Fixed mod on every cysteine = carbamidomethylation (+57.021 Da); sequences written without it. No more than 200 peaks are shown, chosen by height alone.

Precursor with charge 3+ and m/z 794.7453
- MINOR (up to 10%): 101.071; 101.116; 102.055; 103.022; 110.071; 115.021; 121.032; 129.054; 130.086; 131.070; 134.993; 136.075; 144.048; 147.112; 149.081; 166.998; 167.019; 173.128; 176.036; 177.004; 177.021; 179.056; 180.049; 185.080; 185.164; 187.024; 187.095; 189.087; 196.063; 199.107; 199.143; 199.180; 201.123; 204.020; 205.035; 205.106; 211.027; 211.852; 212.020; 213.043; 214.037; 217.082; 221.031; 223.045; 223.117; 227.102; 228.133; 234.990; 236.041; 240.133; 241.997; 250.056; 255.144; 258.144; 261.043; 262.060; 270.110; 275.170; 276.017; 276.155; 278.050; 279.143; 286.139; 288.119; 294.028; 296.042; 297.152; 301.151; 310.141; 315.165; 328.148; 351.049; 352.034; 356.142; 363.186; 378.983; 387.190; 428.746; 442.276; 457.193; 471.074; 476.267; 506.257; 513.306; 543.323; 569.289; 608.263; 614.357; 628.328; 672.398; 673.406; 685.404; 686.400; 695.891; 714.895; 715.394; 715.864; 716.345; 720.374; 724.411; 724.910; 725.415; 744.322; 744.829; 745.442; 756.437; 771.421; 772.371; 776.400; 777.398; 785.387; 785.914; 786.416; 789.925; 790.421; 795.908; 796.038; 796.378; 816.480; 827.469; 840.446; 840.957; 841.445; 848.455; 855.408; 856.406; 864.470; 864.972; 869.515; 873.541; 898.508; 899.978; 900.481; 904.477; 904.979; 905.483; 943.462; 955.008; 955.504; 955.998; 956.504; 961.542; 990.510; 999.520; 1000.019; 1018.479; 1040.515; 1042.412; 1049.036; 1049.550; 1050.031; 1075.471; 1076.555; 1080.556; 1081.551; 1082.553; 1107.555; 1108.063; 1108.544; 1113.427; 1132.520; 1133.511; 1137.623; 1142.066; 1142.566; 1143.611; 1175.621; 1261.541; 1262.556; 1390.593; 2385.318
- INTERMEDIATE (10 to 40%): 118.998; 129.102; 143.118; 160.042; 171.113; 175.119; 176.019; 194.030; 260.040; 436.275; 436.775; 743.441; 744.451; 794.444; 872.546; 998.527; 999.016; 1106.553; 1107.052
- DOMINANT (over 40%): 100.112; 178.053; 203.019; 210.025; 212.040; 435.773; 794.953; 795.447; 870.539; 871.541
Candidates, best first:
#1 VAN[Deamidated]TSTQTMGPRPAAAAAAATPAVR | 0.99
Mods: deamidation on N3 | Error: +0.8 ppm | Matched intensity: 15% | Bonds covered: 19 of 24 | Protein match: Polyadenylate-binding protein 1 (Pabpc1, P29341) | Precursor neutral mass: 2381.214 Da
Fragment assignments:
101.071 Q immonium
143.118 a2
171.113 b2
175.119 y1
258.144 a3
286.139 b3
387.190 b4
442.276 y4
457.193 b5-NH3
476.267 y11-H2O(2+)
543.323 y5
614.357 y6
685.404 y7
695.891 y15(2+)
715.394 y16-H2O(2+)
724.411 y16(2+)
724.910 y16(2+) M+1
725.415 y16(2+) M+2
756.437 y8
789.925 y17(2+)
790.421 y17(2+) M+1
827.469 y9
840.446 y18(2+)
898.508 y10
904.477 y19(2+)
904.979 y19(2+) M+1
905.483 y19(2+) M+2
955.008 y20(2+)
955.504 y20(2+) M+1
955.998 y20(2+) M+2
956.504 y20(2+) M+3
998.527 y21(2+)
1040.515 y22-NH3(2+)
1049.036 y22(2+)
1106.553 y23(2+)
1107.052 y23(2+) M+1
1107.555 y23(2+) M+2
1108.063 y23(2+) M+3
1137.623 y13
1142.066 y24(2+)
1142.566 y24(2+) M+1

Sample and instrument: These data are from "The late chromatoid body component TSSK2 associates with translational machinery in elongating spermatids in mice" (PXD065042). Organism of origin: Mus musculus. Experimental condition: strain: C57BL/6; material: testis lysate; treatment: anti-TSSK2 immunoprecipitation; extract: co-immunoprecipitation on Protein G beads. The peptides come from proteins digested with trypsin. MS2 spectra: HCD, acquired on Q Exactive HF.